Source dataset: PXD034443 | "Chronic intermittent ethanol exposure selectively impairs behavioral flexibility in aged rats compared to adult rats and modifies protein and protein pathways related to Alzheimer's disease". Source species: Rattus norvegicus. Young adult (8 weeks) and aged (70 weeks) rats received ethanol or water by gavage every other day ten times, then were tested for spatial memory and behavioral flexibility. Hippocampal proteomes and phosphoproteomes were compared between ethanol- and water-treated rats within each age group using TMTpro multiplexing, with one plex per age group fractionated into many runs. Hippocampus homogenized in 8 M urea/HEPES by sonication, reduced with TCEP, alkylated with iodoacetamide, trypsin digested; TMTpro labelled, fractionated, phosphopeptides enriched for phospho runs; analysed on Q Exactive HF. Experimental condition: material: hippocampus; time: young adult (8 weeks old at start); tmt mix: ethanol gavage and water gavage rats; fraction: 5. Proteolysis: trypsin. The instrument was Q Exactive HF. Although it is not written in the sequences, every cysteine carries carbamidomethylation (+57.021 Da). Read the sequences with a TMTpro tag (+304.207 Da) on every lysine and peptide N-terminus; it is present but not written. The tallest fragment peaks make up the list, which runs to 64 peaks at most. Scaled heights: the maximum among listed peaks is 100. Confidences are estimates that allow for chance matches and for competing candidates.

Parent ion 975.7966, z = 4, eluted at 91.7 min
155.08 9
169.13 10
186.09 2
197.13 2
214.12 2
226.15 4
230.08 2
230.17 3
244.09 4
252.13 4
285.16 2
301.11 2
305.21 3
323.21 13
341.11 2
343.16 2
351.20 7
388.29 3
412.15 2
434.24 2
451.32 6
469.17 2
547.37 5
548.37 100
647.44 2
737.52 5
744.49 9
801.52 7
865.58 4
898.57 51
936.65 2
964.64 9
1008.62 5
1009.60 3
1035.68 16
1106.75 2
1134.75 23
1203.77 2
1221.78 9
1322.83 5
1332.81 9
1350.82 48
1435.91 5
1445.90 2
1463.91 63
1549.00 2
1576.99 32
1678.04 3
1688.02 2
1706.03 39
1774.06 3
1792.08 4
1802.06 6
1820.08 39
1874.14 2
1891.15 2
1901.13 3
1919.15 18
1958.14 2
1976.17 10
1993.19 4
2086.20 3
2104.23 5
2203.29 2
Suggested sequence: KQVAVSELLENVGQVNEQDGGAQPGPVPK - 99%
Modified residues: only the fixed ones
Precursor mass error: -0.0 ppm
Bonds covered: 21 of 28
Source protein: Wolframin ER transmembrane glycoprotein (Wfs1, E9PT53)
Species: Rattus norvegicus
Neutral mass: 3899.157 Da
Stretches of unproven order: N16-Q23
Assigned peaks:
* 155.08 = internal-PG
* 169.13 = internal-PV-CO
* 186.09 = internal-GQ
* 197.13 = internal-PV
* 214.12 = internal-NV
* 230.08 = internal-DGG
* 244.09 = internal-EN
* 252.13 = internal-PGP
* 285.16 = internal-VGQ
* 301.11 = internal-QDG
* 305.21 = cleaved tag
* 343.16 = internal-ENV
* 351.20 = internal-PGPV
* 451.32 = y(1)
* 548.37 = y(2)
* 647.44 = y(3)
* 737.52 = b(1)
* 744.49 = y(4)
* 801.52 = y(5)
* 865.58 = b(2)
* 898.57 = y(6)
* 936.65 = a(3)
* 964.64 = b(3)
* 1009.60 = y(7)-NH3
* 1035.68 = b(4)
* 1106.75 = a(5)
* 1134.75 = b(5)
* 1203.77 = b(6)-H2O
* 1221.78 = b(6)
* 1322.83 = a(7)
* 1332.81 = b(7)-H2O
* 1350.82 = b(7)
* 1435.91 = a(8)
* 1445.90 = b(8)-H2O
* 1463.91 = b(8)
* 1549.00 = a(9)
* 1576.99 = b(9)
* 1678.04 = a(10)
* 1688.02 = b(10)-H2O
* 1706.03 = b(10)
* 1792.08 = a(11)
* 1802.06 = b(11)-H2O
* 1820.08 = b(11)
* 1891.15 = a(12)
* 1901.13 = b(12)-H2O
* 1919.15 = b(12)
* 1958.14 = b(13)-H2O
* 1976.17 = b(13)
* 2086.20 = b(14)-H2O
* 2104.23 = b(14)
* 2203.29 = b(15)